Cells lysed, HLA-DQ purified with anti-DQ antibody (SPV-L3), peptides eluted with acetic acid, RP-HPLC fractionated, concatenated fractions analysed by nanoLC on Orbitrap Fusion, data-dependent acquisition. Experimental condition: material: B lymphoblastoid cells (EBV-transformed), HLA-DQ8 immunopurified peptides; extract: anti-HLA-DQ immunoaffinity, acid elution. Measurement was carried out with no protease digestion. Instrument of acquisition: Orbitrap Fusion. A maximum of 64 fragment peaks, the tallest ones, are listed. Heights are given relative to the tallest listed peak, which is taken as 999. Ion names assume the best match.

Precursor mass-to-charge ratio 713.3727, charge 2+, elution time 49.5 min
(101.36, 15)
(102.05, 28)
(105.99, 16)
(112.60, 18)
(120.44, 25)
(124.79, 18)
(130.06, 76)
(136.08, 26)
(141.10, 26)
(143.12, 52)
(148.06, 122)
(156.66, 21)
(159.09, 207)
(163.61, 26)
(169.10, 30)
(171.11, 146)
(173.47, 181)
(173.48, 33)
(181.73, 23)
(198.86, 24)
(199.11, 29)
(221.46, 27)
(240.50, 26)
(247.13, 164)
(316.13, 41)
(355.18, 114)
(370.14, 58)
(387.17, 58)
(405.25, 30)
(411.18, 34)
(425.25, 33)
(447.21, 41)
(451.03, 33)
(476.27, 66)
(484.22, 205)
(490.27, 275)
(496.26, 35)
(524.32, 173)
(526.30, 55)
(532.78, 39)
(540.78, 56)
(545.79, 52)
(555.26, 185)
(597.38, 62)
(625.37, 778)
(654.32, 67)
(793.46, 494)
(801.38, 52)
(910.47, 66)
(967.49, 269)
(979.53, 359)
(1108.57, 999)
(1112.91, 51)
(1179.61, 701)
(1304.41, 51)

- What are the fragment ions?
  148.06 = y1; 247.13 = y2; 447.21 = y4; 801.38 = y7; 199.11 = b2; 526.30 = b6; 625.37 = b7; 793.46 = b9; 979.53 = b10; 490.27 = b10++; 1108.57 = b11; 1179.61 = b12; 545.79 = b11-H2O++; 171.11 = a2; 141.10 = internal PA-CO; 169.10 = internal PA; 316.13 = internal WE; 355.18 = internal PAW; 387.17 = internal AWE; 425.25 = internal PGKAA; 484.22 = internal PAWE; 524.32 = internal PGKAAV; 555.26 = internal PAWEA; 654.32 = internal PAWEAV; 102.05 = imm(E); 159.09 = imm(W)

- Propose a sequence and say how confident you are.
  TPGKAAVPAWEAVE
Probability: 0.99

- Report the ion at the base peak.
  It is b11 at m/z 1108.57: the first 11 residues (TPGKAAVPAWE), charge 1+.

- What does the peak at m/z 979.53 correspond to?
  The peak at m/z 979.53 is b10: the first 10 residues (TPGKAAVPAW), charge 1+.